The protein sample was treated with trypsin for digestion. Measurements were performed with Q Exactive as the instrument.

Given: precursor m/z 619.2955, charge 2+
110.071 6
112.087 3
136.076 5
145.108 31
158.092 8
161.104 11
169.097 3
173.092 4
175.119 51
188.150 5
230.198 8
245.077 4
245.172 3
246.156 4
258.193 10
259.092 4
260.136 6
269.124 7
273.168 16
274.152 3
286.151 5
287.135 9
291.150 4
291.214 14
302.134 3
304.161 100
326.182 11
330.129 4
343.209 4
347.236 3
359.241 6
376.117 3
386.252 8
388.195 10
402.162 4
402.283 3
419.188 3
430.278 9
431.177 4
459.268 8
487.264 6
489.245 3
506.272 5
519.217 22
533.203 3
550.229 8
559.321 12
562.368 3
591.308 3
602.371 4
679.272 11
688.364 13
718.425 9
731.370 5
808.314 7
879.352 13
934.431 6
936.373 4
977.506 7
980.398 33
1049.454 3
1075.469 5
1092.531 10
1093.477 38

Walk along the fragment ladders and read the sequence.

Precursor m/z 619.2955 at 2+ works out to 1236.576 Da neutral mass.

y ladder, starting at 19.018 for water plus a proton, read from the C-terminus:
y1 175.119: +156.101 = R
y2 304.161: +129.042 = E
y3 419.188: +115.027 = D
y4 550.229: +131.041 = M
y5 679.272: +129.043 = E
y6 808.314: +129.042 = E
y7 879.352: +71.038 = A
y8 980.398: +101.046 = T
How far from the last y ion to MH+? 257.19 = L/I with the terminal +144.10

b fragments, read from the N-terminus, starting with one proton (1.007):
b1 258.193: +257.186 = L/I with the terminal +144.10
b2 359.241: +101.048 = T
b3 430.278: +71.037 = A
b4 559.321: +129.043 = E
b5 688.364: +129.043 = E
b7 934.431: +246.067 = a gap that fits D + M (order open)
From: last b ion; to: whole peptide (MH+ - H2O); difference: 285.14 = a gap that fits E + R, or V + W (order open)

Peptide matched to the spectrum: (itraq4)-LTAEEMDER, computed mass 1236.578 Da. Telling L from I takes more than these masses.

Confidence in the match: 0.99
Explained peaks:
| m/z | ion |
|---|---|
| 175.119 | y1 |
| 304.161 | y2 |
| 419.188 | y3 |
| 550.229 | y4 |
| 679.272 | y5 |
| 808.314 | y6 |
| 879.352 | y7 |
| 980.398 | y8 |
| 258.193 | b1 |
| 359.241 | b2 |
| 430.278 | b3 |
| 559.321 | b4 |
| 688.364 | b5 |
| 934.431 | b7 |
| 158.092 | y1-NH3 |
| 286.151 | y2-H2O |
| 287.135 | y2-NH3 |
| 402.162 | y3-NH3 |
| 533.203 | y4-NH3 |
| 431.177 | y7-H2O 2+ |
| 230.198 | a1 |
| 402.283 | a3 |
| 173.092 | internal TA |
| 245.077 | internal DE |
| 259.092 | internal EE |
| 302.134 | internal TAE |
| 330.129 | internal AEE |
| 376.117 | internal EMD |
| 112.087 | Imm-R-NH3 |
| 145.108 | whole tag |